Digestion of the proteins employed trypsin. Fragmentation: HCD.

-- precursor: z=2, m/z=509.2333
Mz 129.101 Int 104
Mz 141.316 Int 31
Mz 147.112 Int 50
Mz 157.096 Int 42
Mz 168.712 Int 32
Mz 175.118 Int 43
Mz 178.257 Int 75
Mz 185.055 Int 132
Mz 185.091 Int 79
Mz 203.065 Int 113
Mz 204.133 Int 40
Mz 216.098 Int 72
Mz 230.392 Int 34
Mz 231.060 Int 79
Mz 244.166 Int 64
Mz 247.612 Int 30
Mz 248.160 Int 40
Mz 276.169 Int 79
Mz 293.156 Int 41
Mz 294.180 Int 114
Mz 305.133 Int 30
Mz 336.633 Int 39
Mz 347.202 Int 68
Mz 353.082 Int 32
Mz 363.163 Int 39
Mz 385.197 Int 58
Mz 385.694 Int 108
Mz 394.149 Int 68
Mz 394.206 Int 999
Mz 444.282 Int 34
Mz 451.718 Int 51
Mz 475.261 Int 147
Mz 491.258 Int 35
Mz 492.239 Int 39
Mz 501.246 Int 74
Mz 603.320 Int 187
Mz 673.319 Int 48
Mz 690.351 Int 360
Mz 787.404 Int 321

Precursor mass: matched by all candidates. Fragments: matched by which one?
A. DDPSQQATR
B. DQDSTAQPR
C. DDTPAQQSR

The answer is A. Matching b and y ions: 10 for A, 2 for B and 5 for C.

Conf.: 0.99
Peak labels: 394.206: y7(2+) | 690.351: y6 | 787.404: y7 | 603.320: y5 | 475.261: y4 | 203.065: a2 | 385.694: y7-17(2+) | 185.091: int PS | 276.169: y2 | 231.060: b2 | 216.098: int SQ | 347.202: y3 | 385.197: y7-18(2+) | 451.718: y8(2+) | 673.319: y6-17 | 175.118: y1 | 157.096: int PS-28 | 293.156: y5-18(2+)